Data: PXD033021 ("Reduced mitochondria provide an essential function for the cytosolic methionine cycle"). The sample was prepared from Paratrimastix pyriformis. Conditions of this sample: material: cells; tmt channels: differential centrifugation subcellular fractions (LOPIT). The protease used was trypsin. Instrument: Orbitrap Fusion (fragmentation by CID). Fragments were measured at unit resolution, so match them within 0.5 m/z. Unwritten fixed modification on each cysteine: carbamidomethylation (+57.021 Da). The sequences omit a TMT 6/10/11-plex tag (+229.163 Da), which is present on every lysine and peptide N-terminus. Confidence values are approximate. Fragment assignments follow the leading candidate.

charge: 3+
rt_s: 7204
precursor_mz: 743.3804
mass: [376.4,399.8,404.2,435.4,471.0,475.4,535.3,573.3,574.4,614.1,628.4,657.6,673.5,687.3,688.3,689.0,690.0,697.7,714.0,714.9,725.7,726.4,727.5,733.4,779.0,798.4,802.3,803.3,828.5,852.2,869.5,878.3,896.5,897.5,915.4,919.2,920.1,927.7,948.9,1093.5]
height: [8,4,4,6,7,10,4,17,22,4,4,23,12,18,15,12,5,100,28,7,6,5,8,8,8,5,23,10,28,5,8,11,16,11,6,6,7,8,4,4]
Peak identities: [(404.2, "y4"), (687.3, "y7 +PGE"), (802.3, "y8 +D"), (915.4, "y9 +I"), (628.4, "b4"), (727.5, "b5 +V"), (798.4, "b6 +A"), (869.5, "b7 +A"), (657.6, "b11^2"), (714.0, "b12^2 +I"), (573.3, "y6-NH3"), (803.3, "y8+i")]
Candidates:
* AEVVVAAAEDEIDPGEASAR (90%)
PTMs: only the fixed ones
Intensity explained: 31%
Measured neutral mass: 2227.119 Da
Residues the ladder does not order: A1-V4, A8-E11, P14-E16, A17-R20